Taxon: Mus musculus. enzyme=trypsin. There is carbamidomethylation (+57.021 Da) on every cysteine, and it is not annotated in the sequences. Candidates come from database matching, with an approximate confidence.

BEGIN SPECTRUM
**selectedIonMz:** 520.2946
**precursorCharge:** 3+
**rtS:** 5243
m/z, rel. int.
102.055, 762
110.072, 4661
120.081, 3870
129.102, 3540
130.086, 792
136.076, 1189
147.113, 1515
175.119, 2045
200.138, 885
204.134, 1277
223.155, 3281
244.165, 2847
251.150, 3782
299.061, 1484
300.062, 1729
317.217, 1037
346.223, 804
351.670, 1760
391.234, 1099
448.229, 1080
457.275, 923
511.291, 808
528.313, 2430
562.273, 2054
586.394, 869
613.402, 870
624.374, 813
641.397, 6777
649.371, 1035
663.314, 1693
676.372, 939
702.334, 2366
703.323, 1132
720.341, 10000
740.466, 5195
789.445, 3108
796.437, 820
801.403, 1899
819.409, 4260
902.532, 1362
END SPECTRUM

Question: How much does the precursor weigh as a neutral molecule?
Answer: Take the m/z, subtract 1.00728, multiply what remains by 3, and you get 1557.862 Da.

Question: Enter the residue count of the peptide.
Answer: Residue count: 14.

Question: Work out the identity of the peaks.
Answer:
175.119,y1 +R
448.229,y3 +SW
562.273,y4 +N
663.314,y5 +T
720.341,y6 +G
819.409,y7 +V
457.275,b4
528.313,b5 +A
641.397,b6 +L
740.466,b7 +V
702.334,y6-H2O
351.670,y6-H2O^2
801.403,y7-H2O
511.291,b5-NH3
624.374,b6-NH3
613.402,a6

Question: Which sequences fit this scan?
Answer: KTNLALVVGTNSWR, probability 0.99

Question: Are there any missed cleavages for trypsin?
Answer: Total missed: 1 (after K1).